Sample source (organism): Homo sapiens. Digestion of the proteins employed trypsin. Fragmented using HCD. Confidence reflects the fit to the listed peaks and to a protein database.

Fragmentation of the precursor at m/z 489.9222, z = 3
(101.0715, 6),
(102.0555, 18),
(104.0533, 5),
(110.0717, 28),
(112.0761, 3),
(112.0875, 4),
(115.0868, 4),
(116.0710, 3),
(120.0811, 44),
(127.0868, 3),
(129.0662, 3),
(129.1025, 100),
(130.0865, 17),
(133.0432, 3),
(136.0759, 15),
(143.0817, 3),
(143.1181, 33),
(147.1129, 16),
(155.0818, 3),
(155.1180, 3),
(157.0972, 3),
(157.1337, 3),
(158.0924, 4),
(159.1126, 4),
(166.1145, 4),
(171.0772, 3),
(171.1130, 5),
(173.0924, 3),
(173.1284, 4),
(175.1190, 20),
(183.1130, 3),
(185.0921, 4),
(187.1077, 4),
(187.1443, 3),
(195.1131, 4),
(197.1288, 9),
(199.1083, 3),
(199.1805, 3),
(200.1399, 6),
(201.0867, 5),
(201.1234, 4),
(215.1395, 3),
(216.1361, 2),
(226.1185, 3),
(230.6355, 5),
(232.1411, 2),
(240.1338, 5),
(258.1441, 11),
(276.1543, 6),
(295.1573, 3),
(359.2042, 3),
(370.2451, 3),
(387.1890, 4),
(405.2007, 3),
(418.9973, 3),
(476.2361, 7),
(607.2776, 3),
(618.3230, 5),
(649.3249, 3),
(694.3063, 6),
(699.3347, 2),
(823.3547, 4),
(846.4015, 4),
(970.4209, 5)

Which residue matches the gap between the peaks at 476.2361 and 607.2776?
Gap of 131.0415 observed, consistent with residue mass 131.0405 for methionine (M).

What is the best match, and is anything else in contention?
GLKAKFESMAEEK
Confidence: almost certain

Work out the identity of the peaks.
imm(E) 102.0555, imm(M) 104.0533, imm(F) 120.0811, y1-H2O 129.1025, y1-NH3 130.0865, a2 143.1181, y1 147.1129, b2 171.1130, y2-H2O 258.1441, y2 276.1543, b4 370.2451, y3-H2O 387.1890, y3 405.2007, y4 476.2361, y5 607.2776, y11++ 649.3249, y6 694.3063, y7 823.3547, y8 970.4209